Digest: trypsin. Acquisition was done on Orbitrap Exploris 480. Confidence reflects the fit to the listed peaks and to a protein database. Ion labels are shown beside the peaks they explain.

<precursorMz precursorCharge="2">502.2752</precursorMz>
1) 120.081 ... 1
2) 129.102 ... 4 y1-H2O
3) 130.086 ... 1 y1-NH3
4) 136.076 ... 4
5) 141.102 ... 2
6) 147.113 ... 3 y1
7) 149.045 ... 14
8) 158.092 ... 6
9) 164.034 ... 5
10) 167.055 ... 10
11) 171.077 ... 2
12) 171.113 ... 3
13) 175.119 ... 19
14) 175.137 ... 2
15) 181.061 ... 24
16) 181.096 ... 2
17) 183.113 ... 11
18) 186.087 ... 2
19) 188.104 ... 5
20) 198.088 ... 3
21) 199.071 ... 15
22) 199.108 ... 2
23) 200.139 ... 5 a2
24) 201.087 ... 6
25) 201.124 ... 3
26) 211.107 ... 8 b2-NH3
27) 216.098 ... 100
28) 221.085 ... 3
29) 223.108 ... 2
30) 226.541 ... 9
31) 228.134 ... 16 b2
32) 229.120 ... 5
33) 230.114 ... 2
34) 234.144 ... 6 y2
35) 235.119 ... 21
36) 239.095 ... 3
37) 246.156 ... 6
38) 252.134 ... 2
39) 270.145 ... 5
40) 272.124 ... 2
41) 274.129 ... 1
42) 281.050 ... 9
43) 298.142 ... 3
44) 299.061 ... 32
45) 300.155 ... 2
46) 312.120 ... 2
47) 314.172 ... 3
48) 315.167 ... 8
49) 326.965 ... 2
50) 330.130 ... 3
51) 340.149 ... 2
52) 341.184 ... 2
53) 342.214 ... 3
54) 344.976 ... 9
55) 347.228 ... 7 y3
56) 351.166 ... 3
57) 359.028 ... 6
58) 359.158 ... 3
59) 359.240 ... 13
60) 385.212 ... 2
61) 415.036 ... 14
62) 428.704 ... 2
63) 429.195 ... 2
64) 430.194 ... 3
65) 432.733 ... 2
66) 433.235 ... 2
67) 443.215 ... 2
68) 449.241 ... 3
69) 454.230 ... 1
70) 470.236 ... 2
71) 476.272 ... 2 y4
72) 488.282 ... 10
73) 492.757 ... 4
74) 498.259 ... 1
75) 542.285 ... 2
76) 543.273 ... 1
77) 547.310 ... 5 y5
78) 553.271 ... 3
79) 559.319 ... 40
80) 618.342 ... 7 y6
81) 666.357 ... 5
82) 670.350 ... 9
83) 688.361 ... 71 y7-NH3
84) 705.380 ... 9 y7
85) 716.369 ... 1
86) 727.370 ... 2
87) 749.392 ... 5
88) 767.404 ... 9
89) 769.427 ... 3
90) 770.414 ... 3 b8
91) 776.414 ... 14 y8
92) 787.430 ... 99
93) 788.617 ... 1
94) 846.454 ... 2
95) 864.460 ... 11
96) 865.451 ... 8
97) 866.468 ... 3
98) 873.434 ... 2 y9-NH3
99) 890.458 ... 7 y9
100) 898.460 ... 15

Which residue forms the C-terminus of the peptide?
It is lysine (K).

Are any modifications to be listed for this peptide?
No reportable modification.

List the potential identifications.
LNASAAELSK
Conf.: 0.99
Not ruled out: none close
Probable second peptide in the scan: SQVEAELAR (2+, m/z 501.76): 175.119 is y1 | 216.098 is b2 | 246.156 is y2 | 315.167 is b3 | 359.240 is y3 | 488.282 is y4 | 559.319 is y5 | 787.430 is y7